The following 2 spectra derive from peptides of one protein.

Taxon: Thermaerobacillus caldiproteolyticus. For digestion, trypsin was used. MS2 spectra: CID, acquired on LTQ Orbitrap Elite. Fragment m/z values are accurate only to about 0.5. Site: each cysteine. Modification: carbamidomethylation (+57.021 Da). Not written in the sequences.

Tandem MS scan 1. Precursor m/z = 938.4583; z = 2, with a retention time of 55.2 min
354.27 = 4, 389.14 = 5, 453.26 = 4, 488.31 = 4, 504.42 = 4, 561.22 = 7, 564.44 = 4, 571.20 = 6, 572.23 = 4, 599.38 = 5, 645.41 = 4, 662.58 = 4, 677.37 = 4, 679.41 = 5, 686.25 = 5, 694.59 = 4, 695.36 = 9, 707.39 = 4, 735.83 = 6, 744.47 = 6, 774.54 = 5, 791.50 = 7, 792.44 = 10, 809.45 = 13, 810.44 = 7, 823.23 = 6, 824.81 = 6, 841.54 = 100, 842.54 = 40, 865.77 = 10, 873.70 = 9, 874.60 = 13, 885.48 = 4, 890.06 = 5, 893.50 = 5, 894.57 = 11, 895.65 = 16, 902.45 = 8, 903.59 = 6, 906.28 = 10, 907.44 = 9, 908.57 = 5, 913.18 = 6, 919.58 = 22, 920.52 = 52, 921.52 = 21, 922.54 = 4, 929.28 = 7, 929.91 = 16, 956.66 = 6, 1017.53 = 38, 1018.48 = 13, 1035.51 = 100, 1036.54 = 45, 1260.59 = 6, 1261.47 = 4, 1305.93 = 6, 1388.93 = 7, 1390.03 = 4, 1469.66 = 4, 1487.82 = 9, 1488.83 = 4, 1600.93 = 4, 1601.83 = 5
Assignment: ERVGEYGEDPQQVLEK
Probability: 0.99
Fragment assignments: 488.31 [y4], 744.47 [y6 +QQ], 841.54 [y7 +P], 956.66 [y8 +D], 791.50 [b7], 920.52 [b8 +E], 1035.51 [b9 +D], 1260.59 [b11 +PQ], 1487.82 [b13 +QV], 1600.93 [b14 +L], 599.38 [y5-NH3], 774.54 [b7-NH3], 902.45 [b8-H2O], 1017.53 [b9-H2O], 1469.66 [b13-H2O], 842.54 [y7+i], 921.52 [b8+i], 1036.54 [b9+i], 1261.47 [b11+i], 1488.83 [b13+i], 1601.83 [b14+i]

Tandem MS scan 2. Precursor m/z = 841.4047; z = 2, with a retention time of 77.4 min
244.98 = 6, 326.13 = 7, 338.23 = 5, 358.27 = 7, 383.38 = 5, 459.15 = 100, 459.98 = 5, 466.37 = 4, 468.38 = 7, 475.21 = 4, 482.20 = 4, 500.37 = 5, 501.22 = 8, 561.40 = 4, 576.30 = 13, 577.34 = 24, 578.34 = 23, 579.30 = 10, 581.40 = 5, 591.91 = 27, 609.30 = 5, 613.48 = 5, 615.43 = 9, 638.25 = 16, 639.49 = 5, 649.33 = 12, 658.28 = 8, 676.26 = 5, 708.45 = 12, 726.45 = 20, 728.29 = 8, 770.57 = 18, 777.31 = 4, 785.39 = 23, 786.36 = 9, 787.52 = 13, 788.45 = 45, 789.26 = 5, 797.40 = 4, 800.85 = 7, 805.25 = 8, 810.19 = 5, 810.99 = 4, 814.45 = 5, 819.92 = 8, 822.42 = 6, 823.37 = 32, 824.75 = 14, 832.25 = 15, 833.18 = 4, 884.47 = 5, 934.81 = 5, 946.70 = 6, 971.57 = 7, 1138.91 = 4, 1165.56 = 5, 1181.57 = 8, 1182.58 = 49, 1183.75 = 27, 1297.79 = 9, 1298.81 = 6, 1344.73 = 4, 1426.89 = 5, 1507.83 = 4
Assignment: AALEDPNSVFHYYR
Probability: 0.99
Fragment assignments: 338.23 [y2 +YR], 501.22 [y3 +Y], 638.25 [y4 +H], 785.39 [y5 +F], 884.47 [y6 +V], 971.57 [y7 +S], 1182.58 [y9 +PN], 591.91 [y9²⁺], 1297.79 [y10 +D], 649.33 [y10²⁺], 770.57 [y12²⁺ +LE], 500.37 [b5], 1181.57 [b11], 1344.73 [b12 +Y], 1507.83 [b13 +Y], 1165.56 [y9-NH3], 482.20 [b5-H2O], 832.25 [precursor-H2O²⁺], 786.36 [y5+i], 1183.75 [y9+i], 1298.81 [y10+i]

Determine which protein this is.
oligo-1,6-glucosidase (HNR31_001490, A0A7W0C023).

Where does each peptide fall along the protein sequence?
ERVGEYGEDPQQVLEK (395-410), AALEDPNSVFHYYR (453-466).

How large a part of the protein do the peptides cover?
The coverage comes to 30 of 560 residues, or 5%.